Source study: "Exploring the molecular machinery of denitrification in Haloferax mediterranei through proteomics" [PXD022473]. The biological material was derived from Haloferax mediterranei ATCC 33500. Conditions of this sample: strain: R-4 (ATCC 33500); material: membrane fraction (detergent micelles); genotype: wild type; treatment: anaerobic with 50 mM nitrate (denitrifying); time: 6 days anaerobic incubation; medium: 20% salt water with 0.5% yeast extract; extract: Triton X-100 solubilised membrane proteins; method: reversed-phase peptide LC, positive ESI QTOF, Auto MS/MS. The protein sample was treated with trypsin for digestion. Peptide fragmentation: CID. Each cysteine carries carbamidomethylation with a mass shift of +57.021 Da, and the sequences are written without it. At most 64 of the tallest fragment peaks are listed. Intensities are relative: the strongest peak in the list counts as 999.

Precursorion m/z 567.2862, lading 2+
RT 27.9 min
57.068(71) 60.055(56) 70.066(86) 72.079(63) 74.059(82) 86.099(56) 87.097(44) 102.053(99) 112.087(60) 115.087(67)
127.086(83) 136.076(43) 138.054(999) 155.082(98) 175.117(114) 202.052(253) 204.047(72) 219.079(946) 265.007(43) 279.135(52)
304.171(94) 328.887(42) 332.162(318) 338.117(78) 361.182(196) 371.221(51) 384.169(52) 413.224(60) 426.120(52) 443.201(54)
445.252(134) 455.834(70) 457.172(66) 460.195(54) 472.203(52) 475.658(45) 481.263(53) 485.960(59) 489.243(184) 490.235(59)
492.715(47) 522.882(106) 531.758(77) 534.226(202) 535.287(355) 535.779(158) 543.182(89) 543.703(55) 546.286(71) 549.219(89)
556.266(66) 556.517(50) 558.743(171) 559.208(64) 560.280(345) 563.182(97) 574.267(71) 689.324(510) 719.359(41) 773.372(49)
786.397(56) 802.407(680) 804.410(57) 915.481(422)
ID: AM(ox)ILEAQGER
Match probability: 99%
Runners-up: none
Modified residues: oxidation on M2
Monoisotopic mass: 1132.5547 Da
Bond coverage: 8 of 9
Protein: Phosphoesterase (hflC, I3R2N0)
Protein positions: 196-205
Order not fixed by the main ion series: G8-E9
Fragment annotation: [(86.099, "Imm-L/I"), (102.053, "Imm-E"), (112.087, "Imm-R-NH3"), (155.082, "b2-CH4SO"), (175.117, "y1"), (219.079, "b2"), (304.171, "a3"), (332.162, "b3"), (361.182, "y3"), (445.252, "b4"), (489.243, "y4"), (531.758, "y9(2+)"), (535.287, "p-CH4SO(2+)"), (560.280, "y5"), (689.324, "y6"), (773.372, "b7"), (802.407, "y7"), (915.481, "y8")]